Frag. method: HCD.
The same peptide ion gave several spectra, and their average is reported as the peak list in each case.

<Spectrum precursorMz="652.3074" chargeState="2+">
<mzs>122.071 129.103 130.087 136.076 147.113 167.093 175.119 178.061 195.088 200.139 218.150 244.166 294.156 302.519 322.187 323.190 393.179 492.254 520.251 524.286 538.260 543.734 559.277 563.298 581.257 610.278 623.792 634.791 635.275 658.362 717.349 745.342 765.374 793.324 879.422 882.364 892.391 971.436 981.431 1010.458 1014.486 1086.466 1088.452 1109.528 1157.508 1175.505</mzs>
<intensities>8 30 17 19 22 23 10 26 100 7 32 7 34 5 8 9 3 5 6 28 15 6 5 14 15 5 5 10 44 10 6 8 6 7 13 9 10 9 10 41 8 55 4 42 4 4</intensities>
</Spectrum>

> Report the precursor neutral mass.
The neutral mass is 1302.600 Da, from (m/z − 1.00728) × 2.

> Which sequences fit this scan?
* GHVMNALPEDAK, carrying a sodium ion in place of a proton (+21.982 Da) at an undetermined site (confidence 99%)

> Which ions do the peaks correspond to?
129.103 = y1-H2O; 130.087 = y1-NH3; 147.113 = y1; 167.093 = a2; 195.088 = b2; 200.139 = y2-H2O; 218.150 = y2; 294.156 = b3; 543.734 = b10 2+; 581.257 = y5; 610.278 = b6; 623.792 = y11 2+; 765.374 = y7; 879.422 = y8; 971.436 = b9; 1010.458 = y9; 1086.466 = b10; 1109.528 = y10; 1157.508 = b11

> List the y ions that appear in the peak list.
y1, y2, y5, y7, y8, y9, y10 and y11.

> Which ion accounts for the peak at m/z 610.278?
What appears at m/z 610.278 is b6, namely the first 6 residues (GHVMNA), charge 1+.

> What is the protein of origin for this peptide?
Mannitol-1-phosphate 5-dehydrogenase (mtlD, P09424), residues 132 to 143.